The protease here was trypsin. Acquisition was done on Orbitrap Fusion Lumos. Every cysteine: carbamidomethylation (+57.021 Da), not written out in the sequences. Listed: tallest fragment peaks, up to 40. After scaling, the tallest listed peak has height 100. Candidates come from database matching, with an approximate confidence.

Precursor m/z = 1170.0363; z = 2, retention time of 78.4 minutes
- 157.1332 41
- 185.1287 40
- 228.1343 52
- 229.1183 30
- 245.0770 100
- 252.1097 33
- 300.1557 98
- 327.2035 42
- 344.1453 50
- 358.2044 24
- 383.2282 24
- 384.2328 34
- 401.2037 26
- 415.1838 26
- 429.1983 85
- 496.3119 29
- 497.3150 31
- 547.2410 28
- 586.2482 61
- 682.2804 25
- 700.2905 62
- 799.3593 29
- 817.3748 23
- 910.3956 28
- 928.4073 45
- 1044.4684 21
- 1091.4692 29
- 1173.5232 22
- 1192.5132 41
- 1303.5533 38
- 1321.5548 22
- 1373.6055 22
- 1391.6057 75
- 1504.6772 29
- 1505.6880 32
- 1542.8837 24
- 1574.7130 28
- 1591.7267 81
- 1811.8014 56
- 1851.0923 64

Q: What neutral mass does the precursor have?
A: From (m/z − 1.00728) × 2 we get 2338.058 Da.

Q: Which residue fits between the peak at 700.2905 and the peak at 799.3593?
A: For a gap of 99.0688, the match is valine (V), with residue mass 99.0684.

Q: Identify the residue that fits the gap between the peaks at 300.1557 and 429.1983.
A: Here the gap is 129.0426, a match for glutamate (E) with its residue mass of 129.0426.

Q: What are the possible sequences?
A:
  ALDEVGYSIAQTYEVNHTEEA - 0.99

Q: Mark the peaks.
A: {"y5": 586.2482, "y6": 700.2905, "y7": 799.3593, "y8": 928.4073, "y9": 1091.4692, "y10": 1192.5132, "y12": 1391.6057, "y14": 1591.7267, "y16": 1811.8014, "b2": 185.1287, "b3": 300.1557, "b4": 429.1983, "y6-H2O": 682.2804, "y8-H2O": 910.3956, "y11-NH3": 1303.5533, "y12-H2O": 1373.6055, "b8-H2O": 817.3748, "a2": 157.1332, "a4": 401.2037, "internal-LD": 229.1183, "internal-DE": 245.0770, "internal-NH": 252.1097, "internal-DEV": 344.1453}